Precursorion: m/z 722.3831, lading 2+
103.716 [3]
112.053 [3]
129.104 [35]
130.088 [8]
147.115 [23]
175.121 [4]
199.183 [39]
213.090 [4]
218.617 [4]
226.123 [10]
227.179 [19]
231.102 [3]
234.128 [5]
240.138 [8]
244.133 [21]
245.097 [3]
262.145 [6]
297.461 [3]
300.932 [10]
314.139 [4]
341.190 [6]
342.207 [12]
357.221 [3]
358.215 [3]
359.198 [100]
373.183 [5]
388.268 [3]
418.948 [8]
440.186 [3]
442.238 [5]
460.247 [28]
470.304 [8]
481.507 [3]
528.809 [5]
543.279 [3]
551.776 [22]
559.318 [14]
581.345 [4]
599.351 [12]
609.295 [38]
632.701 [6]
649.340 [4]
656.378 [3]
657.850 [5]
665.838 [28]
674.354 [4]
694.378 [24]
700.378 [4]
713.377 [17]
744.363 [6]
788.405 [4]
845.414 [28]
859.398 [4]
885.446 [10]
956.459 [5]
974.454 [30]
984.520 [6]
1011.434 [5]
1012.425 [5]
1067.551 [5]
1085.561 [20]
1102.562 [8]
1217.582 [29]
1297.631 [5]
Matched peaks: {"147.115": "y1+ +K", "262.145": "y2+ +D", "359.198": "y3+ +P", "460.247": "y4+ +T", "559.318": "y5+ +V", "674.354": "y6+ +D", "845.414": "y8+ +GN", "974.454": "y9+ +E", "1102.562": "y10+ +K", "551.776": "y10++", "1217.582": "y11+ +D", "609.295": "y11++", "665.838": "y12++ +L", "227.179": "b2+ +IL", "342.207": "b3+ +D", "470.304": "b4+ +K", "599.351": "b5+ +E", "656.378": "b6+ +G", "885.446": "b8+ +ND", "984.520": "b9+ +V", "1085.561": "b10+ +T", "543.279": "b10++", "1297.631": "b12+ +PD", "129.104": "y1-H2O+", "130.088": "y1-NH3+", "244.133": "y2-H2O+", "341.190": "y3-H2O+", "442.238": "y4-H2O+", "956.459": "y9-H2O+", "581.345": "b5-H2O+", "1067.551": "b10-H2O+", "199.183": "a2+", "713.377": "precursor-H2O++", "213.090": "internal PD", "314.139": "internal TPD", "357.221": "internal LDK"}
Peptide: ILDKEGNDVTPDK
Conf.: near certain
Runners-up: none close
PTMs: none
Formula: C61H102N16O24
Calculated monoisotopic mass: 1442.7253 Da
Error: +18.2 ppm
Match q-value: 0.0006
Protein match: UPF0291 protein BTBSAS_100005 (BTBSAS_100005, A0A1D2LT98)
Position in protein: 52-64
Taxon: Brochothrix thermosphacta
Observed mass: 1442.752 Da
Order taken from the database: none

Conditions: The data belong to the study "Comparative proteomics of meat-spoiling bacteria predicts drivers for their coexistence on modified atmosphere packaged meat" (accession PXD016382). Sample details: material: bacterial cells; medium: meat simulation medium; time: exponential growth phase. Cleaved with trypsin. Acquisition: HCD on Q Exactive HF-X.